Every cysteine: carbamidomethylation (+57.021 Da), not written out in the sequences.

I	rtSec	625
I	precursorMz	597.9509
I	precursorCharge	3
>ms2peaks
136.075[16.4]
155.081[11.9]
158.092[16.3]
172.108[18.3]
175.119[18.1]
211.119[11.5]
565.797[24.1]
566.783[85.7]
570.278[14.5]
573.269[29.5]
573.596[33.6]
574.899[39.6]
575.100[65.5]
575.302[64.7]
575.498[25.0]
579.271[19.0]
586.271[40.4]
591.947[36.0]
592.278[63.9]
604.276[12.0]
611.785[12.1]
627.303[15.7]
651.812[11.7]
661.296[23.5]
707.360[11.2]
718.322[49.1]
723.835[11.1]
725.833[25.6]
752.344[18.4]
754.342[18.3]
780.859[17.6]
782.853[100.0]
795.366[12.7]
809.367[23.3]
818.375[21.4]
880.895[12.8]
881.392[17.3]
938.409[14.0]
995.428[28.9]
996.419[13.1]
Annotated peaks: 175.119 y1 +R | 604.276 y8 | 661.296 y9 +G | 718.322 y10 +G | 881.392 y11 +Y | 938.409 y12 +G | 995.428 y13 +G | 611.785 y15 2+ +GR(+14.02) | 725.833 y17 2+ +PM | 754.342 y18 2+ +G | 782.853 y19 2+ +G | 570.278 b6 | 627.303 b7 +G | 651.812 b15 2+ | 723.835 b17 2+ +SG | 752.344 b18 2+ +G | 780.859 b19 2+ +G | 809.367 b20 2+ +G | 158.092 y1-NH3 | 586.271 y8-H2O | 211.119 b2-NH3 | 591.947 p-H2O 3+ | 592.278 p-NH3 3+ | 155.081 internal GP | 136.075 imm. Y
First choice: GR(+14.02)GGPMGR(+14.02)GGYGGGGSGGGGR (prob. 90%)
Modified residues: methylation on R2 and methylation on R8 | Monoisotopic mass: 1790.8343 Da | Share of listed intensity explained: 57% | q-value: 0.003 | Species: Homo sapiens

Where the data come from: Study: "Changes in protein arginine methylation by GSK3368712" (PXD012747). This one is from Homo sapiens. Digestion protease: trypsin. Fragmentation used: HCD.